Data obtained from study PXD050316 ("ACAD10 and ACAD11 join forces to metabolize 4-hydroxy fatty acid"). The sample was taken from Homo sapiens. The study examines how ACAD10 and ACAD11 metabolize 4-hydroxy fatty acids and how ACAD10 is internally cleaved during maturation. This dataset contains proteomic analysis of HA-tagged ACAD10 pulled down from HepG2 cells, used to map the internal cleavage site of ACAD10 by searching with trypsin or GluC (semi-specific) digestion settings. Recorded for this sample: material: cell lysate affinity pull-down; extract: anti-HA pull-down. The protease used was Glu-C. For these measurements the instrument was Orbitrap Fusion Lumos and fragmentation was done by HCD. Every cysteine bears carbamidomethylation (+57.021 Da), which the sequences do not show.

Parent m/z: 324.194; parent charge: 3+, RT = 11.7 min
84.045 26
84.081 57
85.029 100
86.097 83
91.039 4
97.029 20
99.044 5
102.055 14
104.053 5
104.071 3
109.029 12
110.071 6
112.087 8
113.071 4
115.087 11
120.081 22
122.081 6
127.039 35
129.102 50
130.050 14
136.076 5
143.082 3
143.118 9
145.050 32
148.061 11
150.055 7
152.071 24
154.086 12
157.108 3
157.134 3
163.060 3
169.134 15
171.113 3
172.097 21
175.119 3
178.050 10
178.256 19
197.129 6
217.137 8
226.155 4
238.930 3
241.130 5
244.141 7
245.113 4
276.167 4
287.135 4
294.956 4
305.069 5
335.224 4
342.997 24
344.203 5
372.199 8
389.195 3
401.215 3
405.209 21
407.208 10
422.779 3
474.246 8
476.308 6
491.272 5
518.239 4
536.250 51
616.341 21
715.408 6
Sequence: IAAVSKRPE
Confidence: probable
Other possibilities: KGKKQGVPE (unlikely)
PTMs: none; Chemical formula: C42H75N13O13; Share of listed intensity explained: 28%; Bond coverage: 5 of 8; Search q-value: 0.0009; Protein's organism: Homo sapiens; Observed mass: 969.560 Da
Peak labels for the leading candidate: immonium E-18 at 84.05 | immonium K-17 at 84.08 | immonium L/I at 86.10 | immonium E at 102.06 | immonium R-17 at 112.09 | y1-18 at 130.05 | y1 at 148.06 | a2 at 157.13 | y2 at 245.11 | y3 at 401.22 | y5 at 616.34 | y6 at 715.41